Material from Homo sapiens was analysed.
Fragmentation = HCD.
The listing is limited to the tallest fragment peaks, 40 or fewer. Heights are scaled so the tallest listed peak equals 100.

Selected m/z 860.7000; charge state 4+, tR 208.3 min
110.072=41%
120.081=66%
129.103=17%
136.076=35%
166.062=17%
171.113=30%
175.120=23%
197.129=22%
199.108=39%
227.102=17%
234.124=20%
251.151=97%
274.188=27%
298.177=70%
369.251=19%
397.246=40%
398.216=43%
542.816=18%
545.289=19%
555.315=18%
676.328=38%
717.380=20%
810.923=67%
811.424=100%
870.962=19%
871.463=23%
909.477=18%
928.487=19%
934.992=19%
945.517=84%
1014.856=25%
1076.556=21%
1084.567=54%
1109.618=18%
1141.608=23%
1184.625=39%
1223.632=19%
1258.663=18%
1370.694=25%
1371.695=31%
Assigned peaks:
ion	m/z
y1 +R	175.120
y10²⁺	542.816
y13²⁺ +AYD	717.380
y16²⁺ +GHL	870.962
y17²⁺ +Q	934.992
y20²⁺ +GEL	1084.567
y22²⁺ +SL	1184.625
y25³⁺ +PNF	909.477
y26³⁺ +G	928.487
y29³⁺ +TGT	1014.856
y31⁴⁺ +VV	810.923
b2 +TP	199.108
b3 +V	298.177
b4 +V	397.246
b6 +TG	555.315
a2	171.113
a4	369.251
internal PV	197.129
internal HL	251.151
imm. H	110.072
imm. F	120.081
imm. Y	136.076
y16²⁺ 13C	871.463
Hits:
  TPVVTGTGPNFSLGELQGHLAYDLNPASTGLRR with an M+1 precursor (prob. 0.85)
  something unlisted (prob. 0.15)
Cleavages seen: 13 of 32; Protein match: Nuclear factor 1 C-type (NFIC, P08651); Observed mass: 3438.771 Da (M+1 peak); Stretches of unproven order: T1-P2, T5-G6, P9-F11, S12-L13, G14-L16, G18-L20, A21-D23, L24-R32